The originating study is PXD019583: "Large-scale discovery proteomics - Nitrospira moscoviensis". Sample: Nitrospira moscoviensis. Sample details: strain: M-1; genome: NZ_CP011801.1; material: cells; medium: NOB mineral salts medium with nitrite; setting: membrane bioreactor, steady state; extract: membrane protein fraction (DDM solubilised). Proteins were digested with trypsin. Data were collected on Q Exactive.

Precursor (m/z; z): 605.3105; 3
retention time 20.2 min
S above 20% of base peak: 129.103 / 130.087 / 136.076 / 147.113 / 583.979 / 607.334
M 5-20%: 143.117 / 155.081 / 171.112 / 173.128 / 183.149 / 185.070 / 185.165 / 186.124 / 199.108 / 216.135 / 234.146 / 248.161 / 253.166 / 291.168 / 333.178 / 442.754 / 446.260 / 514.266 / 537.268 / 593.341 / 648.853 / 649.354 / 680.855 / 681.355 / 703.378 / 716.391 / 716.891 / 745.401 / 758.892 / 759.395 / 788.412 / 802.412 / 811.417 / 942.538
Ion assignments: 147.113 is y1, 234.146 is y2, 291.168 is y3, 514.266 is b4, 442.754 is b7(2+), 607.334 is b10(2+), 680.855 is b11(2+), 129.103 is y1-H2O, 130.087 is y1-NH3, 216.135 is y2-H2O, 537.268 is y5-CH4SO, 253.166 is b2-NH3, 583.979 is precursor-CH4SO(3+), 136.076 is Y immonium, 681.355 is b11(2+)+i
Putative IDs:
1. IRDEITRITDM(+15.99)YGSK (99%)
Modified residues: oxidation on M11 | Elemental formula: C76H128N22O27S | Calculated mass: 1812.9040 Da | Intensity explained: 65% | Cleavages seen: 7 of 14 | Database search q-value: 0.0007 | Protein: Outer membrane protein assembly factor BamA (NITMOv2_3540, A0A0K2GH52) | Species: Nitrospira moscoviensis | Order not fixed by the main ion series: I1-E4, I5-R7, I8-D10